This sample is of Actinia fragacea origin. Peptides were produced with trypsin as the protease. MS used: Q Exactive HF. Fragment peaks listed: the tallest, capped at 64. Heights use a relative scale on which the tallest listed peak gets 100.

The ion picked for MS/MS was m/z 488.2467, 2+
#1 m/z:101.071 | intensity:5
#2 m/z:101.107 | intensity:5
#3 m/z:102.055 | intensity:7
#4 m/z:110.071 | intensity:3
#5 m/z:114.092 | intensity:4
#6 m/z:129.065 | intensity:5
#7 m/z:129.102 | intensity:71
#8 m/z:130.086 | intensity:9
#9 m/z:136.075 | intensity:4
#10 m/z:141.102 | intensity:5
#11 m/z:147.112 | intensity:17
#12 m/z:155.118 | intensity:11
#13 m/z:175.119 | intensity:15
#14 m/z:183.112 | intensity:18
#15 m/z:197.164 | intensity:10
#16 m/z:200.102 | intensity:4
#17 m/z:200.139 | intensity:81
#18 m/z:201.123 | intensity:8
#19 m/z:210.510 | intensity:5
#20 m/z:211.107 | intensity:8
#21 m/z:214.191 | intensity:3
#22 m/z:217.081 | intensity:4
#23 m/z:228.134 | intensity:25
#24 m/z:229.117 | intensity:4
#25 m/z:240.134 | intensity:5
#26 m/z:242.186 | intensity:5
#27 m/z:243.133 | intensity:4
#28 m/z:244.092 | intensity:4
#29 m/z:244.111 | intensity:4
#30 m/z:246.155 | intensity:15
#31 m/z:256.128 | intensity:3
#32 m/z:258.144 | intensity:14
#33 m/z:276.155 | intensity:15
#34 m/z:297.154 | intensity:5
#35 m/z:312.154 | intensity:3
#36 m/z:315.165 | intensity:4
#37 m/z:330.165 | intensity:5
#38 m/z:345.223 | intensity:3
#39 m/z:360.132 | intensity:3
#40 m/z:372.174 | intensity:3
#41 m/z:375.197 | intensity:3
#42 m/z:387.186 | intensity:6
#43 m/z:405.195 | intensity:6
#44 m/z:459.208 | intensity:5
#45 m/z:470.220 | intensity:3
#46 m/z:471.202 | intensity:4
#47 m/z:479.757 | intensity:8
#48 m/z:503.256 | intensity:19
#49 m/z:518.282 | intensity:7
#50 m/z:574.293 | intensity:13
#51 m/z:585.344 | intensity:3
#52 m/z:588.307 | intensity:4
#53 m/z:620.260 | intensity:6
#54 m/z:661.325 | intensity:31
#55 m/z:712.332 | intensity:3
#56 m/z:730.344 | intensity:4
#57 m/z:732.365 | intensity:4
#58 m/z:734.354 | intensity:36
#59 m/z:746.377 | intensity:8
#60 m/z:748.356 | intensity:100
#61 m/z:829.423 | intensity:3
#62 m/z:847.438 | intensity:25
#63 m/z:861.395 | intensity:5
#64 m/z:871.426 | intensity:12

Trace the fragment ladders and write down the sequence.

With a charge of 2+, the precursor at m/z 488.2467 amounts to 974.479 Da as a neutral molecule.

y series from the C-terminal end, starting value H2O + H+ (19.018):
y1 175.119: +156.101 = R
y2 246.155: +71.036 = A
y3 375.197: +129.042 = E
y? 503.256: +128.059 = possibly Q, or A + G
y? 574.293: +71.037 = A
y? 661.325: +87.032 = S
y? 748.356: +87.031 = S
Interval from the last y ion to the full peptide (MH+): 227.13 = possibly A + R, or L/I + N, or Q + V

We read the b series from the N-terminus, starting from a proton (1.007):
b2 228.134: +227.127 = possibly A + R, or L/I + N, or Q + V
b3 315.165: +87.031 = S

Partial sequence: [gap 227.127]SSA[gap 128.059]EAR.

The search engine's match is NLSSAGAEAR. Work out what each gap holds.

227.127 = NL (calculated 227.127)
128.059 = GA (calculated 128.059)
Peptide mass: 974.478 Da (calculated).

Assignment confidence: almost certain, 99%
Assignments:
101.07: int(AG-CO)
102.06: immonium E
129.07: int(AG)
175.12: y1
183.11: int(LS-H2O)
200.10: int(AGA)
200.14: a2
201.12: int(LS)
211.11: b2-NH3
228.13: b2
246.16: y2
297.15: b3-H2O
315.17: b3
375.20: y3
503.26: y5
574.29: y6
661.33: y7
748.36: y8
Likely also present: KLSEIEEK, 2+, precursor 488.27. Ions: y1 147.11, b2 242.19, y2 276.16, y3 405.20, y4 518.28, y6 734.35, b7 829.42, y7 847.44